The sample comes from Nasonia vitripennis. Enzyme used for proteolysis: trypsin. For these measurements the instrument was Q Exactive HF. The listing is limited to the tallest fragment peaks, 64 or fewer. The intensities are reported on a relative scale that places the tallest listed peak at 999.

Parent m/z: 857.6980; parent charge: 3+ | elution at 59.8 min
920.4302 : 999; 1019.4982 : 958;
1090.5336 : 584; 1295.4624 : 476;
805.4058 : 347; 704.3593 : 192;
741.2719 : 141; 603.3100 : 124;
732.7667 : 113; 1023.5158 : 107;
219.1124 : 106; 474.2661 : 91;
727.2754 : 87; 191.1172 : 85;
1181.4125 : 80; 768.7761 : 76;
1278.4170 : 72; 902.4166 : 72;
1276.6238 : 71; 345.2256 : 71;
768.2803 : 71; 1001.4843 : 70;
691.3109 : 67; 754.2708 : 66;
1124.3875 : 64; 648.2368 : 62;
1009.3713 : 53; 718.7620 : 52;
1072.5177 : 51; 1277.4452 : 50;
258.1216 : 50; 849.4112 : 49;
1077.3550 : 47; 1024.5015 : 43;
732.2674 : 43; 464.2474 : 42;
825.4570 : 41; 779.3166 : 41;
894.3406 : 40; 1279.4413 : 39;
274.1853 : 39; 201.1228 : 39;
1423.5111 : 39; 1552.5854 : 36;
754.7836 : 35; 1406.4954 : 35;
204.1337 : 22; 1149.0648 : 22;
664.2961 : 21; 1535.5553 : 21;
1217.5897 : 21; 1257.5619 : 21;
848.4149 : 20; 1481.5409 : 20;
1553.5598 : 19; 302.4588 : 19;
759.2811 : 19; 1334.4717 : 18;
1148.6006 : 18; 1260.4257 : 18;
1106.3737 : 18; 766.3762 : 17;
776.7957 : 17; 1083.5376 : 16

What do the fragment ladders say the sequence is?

The precursor ion (m/z 857.6980, charge 3+) has a neutral mass of 2570.072 Da.

y series, C-terminal residue first, counted from water plus a proton (19.018):
y2 274.1853: +255.1675 = a mass that would fit R + V
y3 345.2256: +71.0403 = A
y4 474.2661: +129.0405 = E
y5 603.3100: +129.0439 = E
y6 704.3593: +101.0493 = T
y7 805.4058: +101.0465 = T
y8 920.4302: +115.0244 = D
y9 1019.4982: +99.0680 = V
y10 1090.5336: +71.0354 = A
y11 1276.6238: +186.0902 = W
Whole peptide (MH+) minus the last y ion: 1294.46 = a gap, not read here

b ladder (N-terminus first), start = proton (1.007):
b2 219.1124: +218.1051 = a mass that would fit A + F
b(n) 664.2961: +445.1837 = a gap, not read here
b(n) 779.3166: +115.0205 = D
b(n) 894.3406: +115.0240 = D
b(n) 1009.3713: +115.0307 = D
b(n) 1124.3875: +115.0162 = D
b(n) 1181.4125: +57.0250 = G
b(n) 1295.4624: +114.0499 = N
b(n) 1481.5409: +186.0785 = W
b(n) 1552.5854: +71.0445 = A

What the steps support is (218.1051 Da)(445.1837 Da)DDDDGNWAVDTTEEA(255.1675 Da); they leave the rest open.

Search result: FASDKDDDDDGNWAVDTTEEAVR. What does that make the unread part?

218.1051 = FA (calculated 218.106)
445.1837 = SDKD (calculated 445.181)
255.1675 = VR (calculated 255.170)
The whole peptide comes to 2570.068 Da, against 2570.072 measured.

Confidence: 0.99
Ion assignments: 191.1172 a_2 | 219.1124 b_2 | 258.1216 int. WA | 274.1853 y_2 | 345.2256 y_3 | 474.2661 y_4 | 603.3100 y_5 | 648.2368 b_12++ | 664.2961 b_6 | 704.3593 y_6 | 732.2674 b_13-H2O++ | 732.7667 b_13-NH3++ | 741.2719 b_13++ | 768.2803 b_14-NH3++ | 768.7761 b_14-NH3++ 13C | 776.7957 b_14++ | 779.3166 b_7 | 805.4058 y_7 | 894.3406 b_8 | 902.4166 y_8-H2O | 920.4302 y_8 | 1001.4843 y_9-H2O | 1009.3713 b_9 | 1019.4982 y_9 | 1072.5177 y_10-H2O | 1090.5336 y_10 | 1106.3737 b_10-H2O | 1124.3875 b_10 | 1181.4125 b_11 | 1276.6238 y_11 | 1277.4452 b_12-H2O | 1278.4170 b_12-NH3 | 1295.4624 b_12 | 1481.5409 b_13 | 1535.5553 b_14-NH3 | 1552.5854 b_14